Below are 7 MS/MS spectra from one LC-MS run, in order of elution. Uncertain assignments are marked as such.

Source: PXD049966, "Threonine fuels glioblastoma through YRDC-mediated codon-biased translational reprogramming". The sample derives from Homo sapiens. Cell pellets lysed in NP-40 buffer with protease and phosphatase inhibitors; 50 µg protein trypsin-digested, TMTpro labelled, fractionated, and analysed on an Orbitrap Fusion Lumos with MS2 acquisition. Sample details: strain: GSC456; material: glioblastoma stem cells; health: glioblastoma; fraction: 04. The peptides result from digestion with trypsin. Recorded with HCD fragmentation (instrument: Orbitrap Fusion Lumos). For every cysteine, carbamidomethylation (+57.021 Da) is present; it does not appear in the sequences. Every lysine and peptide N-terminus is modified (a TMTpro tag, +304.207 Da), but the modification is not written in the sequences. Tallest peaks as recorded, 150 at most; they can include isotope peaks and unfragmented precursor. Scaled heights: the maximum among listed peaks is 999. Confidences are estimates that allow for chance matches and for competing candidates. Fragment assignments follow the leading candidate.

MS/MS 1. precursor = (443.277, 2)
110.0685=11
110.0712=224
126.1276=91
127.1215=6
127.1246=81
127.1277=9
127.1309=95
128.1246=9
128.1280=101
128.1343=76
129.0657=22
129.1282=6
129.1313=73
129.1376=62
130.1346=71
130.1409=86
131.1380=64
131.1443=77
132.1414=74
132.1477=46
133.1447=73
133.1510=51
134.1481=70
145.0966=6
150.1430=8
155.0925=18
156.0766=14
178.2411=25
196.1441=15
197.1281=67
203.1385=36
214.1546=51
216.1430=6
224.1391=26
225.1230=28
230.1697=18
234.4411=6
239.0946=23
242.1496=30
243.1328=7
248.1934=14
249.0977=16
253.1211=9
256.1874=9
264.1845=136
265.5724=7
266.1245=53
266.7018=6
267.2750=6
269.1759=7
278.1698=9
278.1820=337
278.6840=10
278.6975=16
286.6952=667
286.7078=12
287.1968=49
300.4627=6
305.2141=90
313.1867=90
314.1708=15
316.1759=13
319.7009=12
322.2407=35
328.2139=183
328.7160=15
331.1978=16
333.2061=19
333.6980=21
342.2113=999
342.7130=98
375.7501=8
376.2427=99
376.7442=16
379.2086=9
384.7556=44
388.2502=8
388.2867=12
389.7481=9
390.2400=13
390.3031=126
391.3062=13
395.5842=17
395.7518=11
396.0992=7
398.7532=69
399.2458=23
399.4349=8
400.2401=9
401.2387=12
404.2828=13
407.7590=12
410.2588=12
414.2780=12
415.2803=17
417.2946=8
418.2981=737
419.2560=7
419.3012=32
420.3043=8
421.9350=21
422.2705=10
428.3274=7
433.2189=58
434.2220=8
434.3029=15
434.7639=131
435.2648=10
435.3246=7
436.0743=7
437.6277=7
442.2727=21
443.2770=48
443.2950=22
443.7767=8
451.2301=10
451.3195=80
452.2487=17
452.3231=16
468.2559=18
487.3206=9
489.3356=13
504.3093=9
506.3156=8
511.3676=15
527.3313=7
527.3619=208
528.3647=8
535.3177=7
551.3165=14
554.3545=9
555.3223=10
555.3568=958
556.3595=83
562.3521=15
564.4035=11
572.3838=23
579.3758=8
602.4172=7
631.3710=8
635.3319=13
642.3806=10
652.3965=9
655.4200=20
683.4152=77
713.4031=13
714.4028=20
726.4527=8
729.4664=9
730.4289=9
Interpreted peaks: no assignments
Suggested sequence: unassigned

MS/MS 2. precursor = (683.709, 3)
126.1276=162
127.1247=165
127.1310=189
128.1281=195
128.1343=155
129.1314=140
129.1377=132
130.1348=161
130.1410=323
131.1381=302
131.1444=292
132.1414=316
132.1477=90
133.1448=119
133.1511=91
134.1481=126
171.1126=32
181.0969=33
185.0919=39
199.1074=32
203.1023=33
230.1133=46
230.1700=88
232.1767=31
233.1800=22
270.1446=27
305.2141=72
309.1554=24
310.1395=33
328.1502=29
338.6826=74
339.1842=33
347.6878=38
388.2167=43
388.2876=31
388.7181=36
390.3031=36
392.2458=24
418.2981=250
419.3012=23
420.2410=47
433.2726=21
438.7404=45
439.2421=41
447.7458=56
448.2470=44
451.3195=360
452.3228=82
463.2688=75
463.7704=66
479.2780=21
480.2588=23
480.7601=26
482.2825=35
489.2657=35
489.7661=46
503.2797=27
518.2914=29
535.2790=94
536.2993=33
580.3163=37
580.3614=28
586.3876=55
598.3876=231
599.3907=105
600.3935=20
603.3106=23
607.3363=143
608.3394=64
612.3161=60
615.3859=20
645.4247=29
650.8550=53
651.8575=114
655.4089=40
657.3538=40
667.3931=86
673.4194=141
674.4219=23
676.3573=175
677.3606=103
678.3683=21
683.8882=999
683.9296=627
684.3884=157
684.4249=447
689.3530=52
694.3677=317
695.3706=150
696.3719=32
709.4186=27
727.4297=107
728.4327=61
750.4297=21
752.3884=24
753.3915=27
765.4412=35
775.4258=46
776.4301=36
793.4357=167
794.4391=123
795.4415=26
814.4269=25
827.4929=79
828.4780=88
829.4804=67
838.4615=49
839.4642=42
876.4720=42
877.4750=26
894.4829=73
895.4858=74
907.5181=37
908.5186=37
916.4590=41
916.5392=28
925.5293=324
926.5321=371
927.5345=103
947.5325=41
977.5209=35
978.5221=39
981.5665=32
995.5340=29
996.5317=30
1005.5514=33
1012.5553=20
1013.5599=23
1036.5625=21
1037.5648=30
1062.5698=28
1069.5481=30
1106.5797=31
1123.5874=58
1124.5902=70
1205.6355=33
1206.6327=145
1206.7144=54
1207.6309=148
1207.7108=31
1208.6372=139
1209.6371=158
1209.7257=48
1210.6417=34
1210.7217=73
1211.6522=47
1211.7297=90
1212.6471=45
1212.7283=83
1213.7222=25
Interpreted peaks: no assignments
Suggested sequence: none found

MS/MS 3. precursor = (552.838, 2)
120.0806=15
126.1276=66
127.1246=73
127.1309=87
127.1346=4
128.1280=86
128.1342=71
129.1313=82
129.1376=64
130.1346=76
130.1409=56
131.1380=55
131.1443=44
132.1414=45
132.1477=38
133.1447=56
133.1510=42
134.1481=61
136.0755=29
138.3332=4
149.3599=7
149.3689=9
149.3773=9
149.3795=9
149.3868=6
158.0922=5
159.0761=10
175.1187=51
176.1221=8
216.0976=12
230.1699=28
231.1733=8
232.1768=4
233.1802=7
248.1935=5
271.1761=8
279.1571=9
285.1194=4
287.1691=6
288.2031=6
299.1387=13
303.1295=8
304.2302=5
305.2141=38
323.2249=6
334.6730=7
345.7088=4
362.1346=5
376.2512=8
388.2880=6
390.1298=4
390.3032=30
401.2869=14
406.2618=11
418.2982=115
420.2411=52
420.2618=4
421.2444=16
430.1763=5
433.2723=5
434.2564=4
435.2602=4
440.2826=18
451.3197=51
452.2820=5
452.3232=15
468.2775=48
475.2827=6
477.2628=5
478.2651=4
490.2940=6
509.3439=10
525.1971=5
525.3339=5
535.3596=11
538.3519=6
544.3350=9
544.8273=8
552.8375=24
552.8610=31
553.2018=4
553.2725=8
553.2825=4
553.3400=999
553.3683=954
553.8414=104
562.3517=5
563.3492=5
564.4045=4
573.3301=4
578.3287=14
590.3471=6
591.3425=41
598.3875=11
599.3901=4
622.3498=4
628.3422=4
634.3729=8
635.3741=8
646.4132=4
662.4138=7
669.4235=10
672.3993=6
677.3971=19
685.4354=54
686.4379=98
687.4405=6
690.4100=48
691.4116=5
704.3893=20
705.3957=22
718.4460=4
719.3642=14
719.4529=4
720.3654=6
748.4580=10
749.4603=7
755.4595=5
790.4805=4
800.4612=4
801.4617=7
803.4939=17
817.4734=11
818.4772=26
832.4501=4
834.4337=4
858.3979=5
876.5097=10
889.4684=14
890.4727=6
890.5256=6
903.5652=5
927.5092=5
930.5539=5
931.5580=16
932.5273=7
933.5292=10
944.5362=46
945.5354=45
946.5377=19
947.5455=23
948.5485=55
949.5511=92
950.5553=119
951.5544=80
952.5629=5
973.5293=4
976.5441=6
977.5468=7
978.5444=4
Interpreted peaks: no assignments
Suggested sequence: unidentified

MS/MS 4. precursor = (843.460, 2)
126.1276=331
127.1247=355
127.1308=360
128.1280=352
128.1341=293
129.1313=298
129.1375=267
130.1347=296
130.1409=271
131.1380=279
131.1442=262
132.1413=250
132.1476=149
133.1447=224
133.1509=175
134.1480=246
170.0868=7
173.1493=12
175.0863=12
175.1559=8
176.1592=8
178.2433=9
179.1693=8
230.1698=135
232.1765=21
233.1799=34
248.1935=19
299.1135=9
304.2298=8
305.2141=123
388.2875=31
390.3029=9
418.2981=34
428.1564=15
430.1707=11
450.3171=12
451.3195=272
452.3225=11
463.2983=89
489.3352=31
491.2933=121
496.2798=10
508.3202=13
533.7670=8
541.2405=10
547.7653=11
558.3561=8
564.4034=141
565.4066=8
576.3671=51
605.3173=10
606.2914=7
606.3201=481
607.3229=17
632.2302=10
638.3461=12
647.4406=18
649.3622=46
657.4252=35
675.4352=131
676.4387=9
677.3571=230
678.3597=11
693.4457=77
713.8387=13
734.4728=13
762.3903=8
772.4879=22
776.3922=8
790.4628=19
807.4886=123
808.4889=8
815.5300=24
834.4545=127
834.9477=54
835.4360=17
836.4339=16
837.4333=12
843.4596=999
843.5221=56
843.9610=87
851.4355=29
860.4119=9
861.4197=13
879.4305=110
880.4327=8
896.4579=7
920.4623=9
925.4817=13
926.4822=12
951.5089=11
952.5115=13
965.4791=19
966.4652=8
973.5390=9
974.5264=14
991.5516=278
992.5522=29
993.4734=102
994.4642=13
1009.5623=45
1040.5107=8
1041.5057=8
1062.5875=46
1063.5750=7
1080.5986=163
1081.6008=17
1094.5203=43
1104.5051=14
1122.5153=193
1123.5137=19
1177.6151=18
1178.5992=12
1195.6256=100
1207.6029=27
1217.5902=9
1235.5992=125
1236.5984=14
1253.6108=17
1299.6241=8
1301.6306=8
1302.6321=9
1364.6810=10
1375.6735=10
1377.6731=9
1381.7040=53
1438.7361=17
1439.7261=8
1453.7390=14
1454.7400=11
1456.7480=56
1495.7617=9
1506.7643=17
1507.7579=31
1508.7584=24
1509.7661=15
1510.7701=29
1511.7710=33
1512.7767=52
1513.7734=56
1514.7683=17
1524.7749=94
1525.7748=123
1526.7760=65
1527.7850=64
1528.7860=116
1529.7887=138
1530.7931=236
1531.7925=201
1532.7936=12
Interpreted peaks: no assignments
Suggested sequence: unassigned

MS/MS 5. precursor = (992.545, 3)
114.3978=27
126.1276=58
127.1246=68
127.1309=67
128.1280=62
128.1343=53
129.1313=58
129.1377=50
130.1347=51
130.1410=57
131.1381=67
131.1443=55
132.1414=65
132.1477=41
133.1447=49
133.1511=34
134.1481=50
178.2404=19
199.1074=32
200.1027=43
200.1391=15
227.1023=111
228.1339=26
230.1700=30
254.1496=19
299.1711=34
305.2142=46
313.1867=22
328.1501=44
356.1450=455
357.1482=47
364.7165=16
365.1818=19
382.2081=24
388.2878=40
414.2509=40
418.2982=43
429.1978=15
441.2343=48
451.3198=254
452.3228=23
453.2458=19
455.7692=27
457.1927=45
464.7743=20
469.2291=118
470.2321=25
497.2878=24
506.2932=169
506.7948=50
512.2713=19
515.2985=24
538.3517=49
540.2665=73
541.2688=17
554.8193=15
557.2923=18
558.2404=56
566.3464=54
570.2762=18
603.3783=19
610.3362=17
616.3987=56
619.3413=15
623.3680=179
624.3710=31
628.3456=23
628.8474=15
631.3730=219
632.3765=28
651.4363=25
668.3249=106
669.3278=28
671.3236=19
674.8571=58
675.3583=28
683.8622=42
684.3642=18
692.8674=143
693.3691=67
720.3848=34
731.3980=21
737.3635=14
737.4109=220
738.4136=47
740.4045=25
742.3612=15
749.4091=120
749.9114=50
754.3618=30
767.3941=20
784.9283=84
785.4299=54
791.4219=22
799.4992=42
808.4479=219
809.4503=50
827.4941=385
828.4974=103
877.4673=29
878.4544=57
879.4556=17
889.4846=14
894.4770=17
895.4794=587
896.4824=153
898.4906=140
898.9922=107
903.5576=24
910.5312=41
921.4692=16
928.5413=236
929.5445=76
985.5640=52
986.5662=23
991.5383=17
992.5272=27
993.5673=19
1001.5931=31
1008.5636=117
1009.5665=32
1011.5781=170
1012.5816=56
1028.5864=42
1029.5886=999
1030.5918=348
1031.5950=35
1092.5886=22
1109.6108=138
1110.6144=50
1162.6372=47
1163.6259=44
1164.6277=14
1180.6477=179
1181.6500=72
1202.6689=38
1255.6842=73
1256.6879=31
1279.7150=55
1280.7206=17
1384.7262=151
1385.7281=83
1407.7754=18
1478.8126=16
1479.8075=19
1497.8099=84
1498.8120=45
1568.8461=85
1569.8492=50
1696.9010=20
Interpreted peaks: no assignments
Suggested sequence: no peptide assigned

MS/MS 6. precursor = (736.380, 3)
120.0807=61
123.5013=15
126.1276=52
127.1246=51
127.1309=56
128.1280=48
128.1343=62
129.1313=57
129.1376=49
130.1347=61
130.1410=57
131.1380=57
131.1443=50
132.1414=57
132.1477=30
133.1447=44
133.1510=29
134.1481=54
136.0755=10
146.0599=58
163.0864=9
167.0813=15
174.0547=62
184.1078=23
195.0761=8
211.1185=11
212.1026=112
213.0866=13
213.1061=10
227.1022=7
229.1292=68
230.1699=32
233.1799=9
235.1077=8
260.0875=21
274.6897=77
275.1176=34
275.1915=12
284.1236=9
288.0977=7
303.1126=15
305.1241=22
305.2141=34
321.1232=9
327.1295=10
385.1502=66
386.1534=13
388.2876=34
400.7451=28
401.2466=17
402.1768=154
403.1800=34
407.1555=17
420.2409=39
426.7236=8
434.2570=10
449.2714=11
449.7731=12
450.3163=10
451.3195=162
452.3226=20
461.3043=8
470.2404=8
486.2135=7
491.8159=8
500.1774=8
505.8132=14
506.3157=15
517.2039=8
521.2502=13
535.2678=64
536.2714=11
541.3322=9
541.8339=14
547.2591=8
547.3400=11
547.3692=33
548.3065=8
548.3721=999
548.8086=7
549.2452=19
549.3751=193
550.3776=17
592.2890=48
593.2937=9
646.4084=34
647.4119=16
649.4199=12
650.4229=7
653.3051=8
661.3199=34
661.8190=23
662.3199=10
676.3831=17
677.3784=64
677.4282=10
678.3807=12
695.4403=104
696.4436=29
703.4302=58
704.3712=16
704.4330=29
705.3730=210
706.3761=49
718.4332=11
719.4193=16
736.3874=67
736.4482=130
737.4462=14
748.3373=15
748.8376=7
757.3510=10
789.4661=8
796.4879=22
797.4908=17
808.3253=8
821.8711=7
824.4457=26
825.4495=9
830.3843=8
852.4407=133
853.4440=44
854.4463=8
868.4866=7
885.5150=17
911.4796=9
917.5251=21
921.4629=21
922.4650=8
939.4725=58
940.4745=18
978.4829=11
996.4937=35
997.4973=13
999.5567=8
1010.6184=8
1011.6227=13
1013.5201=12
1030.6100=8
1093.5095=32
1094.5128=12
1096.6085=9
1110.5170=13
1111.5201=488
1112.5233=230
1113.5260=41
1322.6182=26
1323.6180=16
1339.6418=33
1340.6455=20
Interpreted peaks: no assignments
Suggested sequence: unknown

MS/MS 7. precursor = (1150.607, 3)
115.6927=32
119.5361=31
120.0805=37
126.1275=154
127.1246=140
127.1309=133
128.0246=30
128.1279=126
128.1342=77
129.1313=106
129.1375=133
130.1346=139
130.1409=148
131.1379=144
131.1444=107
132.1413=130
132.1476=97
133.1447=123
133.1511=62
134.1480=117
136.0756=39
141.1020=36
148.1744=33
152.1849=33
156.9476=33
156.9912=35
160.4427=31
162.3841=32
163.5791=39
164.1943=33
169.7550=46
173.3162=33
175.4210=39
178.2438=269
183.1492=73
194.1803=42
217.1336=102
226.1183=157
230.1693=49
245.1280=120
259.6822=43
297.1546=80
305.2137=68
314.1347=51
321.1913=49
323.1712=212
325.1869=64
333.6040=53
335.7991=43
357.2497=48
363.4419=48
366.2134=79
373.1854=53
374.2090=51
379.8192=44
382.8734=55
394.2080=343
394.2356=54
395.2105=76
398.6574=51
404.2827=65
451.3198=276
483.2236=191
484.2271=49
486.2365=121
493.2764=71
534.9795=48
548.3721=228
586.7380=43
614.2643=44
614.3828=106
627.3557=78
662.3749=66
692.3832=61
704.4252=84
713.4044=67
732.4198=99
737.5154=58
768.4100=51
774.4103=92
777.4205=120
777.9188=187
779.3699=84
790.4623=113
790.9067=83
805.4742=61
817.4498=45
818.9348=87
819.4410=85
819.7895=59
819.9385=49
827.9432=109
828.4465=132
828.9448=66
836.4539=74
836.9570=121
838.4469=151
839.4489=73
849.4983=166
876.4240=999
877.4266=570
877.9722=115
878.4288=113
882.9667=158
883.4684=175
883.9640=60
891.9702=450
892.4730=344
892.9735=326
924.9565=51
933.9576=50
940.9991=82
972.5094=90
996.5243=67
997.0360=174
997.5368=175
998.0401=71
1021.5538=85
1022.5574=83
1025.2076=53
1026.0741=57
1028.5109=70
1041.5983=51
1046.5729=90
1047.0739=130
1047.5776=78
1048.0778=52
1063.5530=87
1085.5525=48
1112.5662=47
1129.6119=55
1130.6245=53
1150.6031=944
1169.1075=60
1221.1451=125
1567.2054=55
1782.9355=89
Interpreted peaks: no assignments
Suggested sequence: not identified